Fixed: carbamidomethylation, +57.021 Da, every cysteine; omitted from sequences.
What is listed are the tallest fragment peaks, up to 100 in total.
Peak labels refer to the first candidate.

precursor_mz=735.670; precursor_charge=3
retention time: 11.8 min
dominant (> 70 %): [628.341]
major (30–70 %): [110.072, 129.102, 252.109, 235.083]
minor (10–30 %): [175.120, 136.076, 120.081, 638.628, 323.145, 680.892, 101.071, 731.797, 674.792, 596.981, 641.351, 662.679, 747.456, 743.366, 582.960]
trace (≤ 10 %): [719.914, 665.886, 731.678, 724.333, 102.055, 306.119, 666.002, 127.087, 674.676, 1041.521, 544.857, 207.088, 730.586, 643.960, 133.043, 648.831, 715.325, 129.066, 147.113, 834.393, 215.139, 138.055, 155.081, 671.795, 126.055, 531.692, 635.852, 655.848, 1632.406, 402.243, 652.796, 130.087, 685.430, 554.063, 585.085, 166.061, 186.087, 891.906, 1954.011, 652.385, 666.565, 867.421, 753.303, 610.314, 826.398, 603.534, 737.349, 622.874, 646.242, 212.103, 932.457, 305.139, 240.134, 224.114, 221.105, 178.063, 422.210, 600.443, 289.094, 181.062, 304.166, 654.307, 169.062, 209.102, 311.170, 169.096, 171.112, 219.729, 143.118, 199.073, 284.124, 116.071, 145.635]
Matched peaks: 175.120: y1; 402.243: y3; 628.341: y5; 743.366: y6; 1041.521: y9; 891.906: y15(2+); 252.109: b2; 323.145: b3; 422.210: b4; 674.792: b12(2+); 235.083: b2-NH3; 305.139: b3-H2O; 306.119: b3-NH3; 224.114: a2; 143.118: int(AV-CO); 171.112: int(AV); 186.087: int(QG); 209.102: int(HA); 289.094: int(CQ); 101.071: imm. Q; 102.055: imm. E; 110.072: imm. H; 133.043: imm. C(cam)
Call: NHAVVCQGCHNAIDPEVQR with an M+1 precursor, probability 0.80 or NHAVVCQ[Deamidated]GCHNAIDPEVQR, probability 0.05
The extra dalton could be deamidation or an isotope peak.
From protein: Testin (TES, Q9UGI8)
Protein's organism: Homo sapiens

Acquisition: Derived from Homo sapiens. Sample conditions: material: peripheral blood mononuclear cells; treatment: inflammatory stimulation plus dexamethasone; extract: cytoplasmic proteins. Proteins were cut into peptides with trypsin. Spectra were acquired by HCD fragmentation.